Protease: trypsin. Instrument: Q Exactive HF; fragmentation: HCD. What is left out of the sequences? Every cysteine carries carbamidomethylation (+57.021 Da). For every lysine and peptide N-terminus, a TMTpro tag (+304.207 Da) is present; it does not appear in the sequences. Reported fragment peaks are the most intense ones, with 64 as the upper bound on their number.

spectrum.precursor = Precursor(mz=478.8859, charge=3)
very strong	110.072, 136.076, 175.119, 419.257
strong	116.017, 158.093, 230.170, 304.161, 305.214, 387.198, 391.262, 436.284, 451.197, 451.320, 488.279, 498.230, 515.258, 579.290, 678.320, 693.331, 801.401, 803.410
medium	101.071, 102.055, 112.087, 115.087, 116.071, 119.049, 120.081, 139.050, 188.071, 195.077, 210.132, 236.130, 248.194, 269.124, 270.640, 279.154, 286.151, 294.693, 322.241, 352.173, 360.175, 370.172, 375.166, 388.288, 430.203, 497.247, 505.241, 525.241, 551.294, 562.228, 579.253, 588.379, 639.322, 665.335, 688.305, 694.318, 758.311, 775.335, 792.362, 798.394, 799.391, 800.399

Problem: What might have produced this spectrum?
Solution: NCNYQM(ox)ER (confidence 99%)

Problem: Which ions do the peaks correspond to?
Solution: {"immonium Q": 101.071, "immonium E": 102.055, "immonium R-NH3": 112.087, "immonium Y": 136.076, "y(1)-NH3": 158.093, "y(1)": 175.119, "y(2)-H2O": 286.151, "y(2)": 304.161, "whole tag": 305.214, "y(3)-CH4SO": 387.198, "a(1)": 391.262, "b(1)": 419.257, "y(3)": 451.197, "y(4)-CH4SO": 515.258, "a(2)": 551.294, "y(4)-NH3": 562.228, "y(4)": 579.253, "b(2)": 579.290, "a(3)": 665.335, "y(5)-CH4SO": 678.320, "b(3)": 693.331, "y(6)-CH4SO": 792.362}

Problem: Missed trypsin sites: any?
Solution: None present.

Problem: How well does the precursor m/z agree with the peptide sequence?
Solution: Referenced to the computed m/z of 478.8857, the error is +0.4 ppm.

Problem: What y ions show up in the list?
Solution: y1, y2, y3 and y4.

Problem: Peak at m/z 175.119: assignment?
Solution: m/z 175.119, ion y(1), the last residue (R), charge 1+.